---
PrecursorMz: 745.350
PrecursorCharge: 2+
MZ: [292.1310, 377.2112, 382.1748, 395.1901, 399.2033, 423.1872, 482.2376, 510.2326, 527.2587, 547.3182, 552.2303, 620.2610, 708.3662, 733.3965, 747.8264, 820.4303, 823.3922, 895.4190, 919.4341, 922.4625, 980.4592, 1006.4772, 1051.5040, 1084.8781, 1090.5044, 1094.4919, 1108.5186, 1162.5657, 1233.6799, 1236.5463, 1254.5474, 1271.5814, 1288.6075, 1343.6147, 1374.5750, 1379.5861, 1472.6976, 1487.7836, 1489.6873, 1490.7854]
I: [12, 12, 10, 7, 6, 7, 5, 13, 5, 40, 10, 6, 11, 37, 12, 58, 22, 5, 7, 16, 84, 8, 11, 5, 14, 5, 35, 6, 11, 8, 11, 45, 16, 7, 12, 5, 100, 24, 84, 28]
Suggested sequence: FAYQC[+57.0215]SWGLTTR [99%]
PTMs: carbamidomethylation on C5; Molecular formula: C67H96N18O19S; Matched intensity: 56%; Bonds covered: 7 of 11; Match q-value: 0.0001; Taxon: Mus musculus; Measured neutral mass: 1488.685 Da; Termini: one end was not made by the enzyme; Order not fixed by the main ion series: F1-A2, G8-L9, T10-R12
Explained peaks: 292.1310 is internal-YQ | 377.2112 is y3 | 382.1748 is b3 | 482.2376 is a4 | 510.2326 is b4 | 547.3182 is y5 | 733.3965 is y6 | 820.4303 is y7 | 980.4592 is y8 | 1090.5044 is y9-H2O | 1108.5186 is y9 | 1254.5474 is y10-NH3 | 1271.5814 is y10 | 1489.6873 is p

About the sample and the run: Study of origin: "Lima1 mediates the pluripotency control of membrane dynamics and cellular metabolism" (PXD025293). The sample originates from Mus musculus. enzyme=trypsin. Note that the instrument was timsTOF Pro. Fragments with a clear isotope pattern were recalculated as singly charged ions.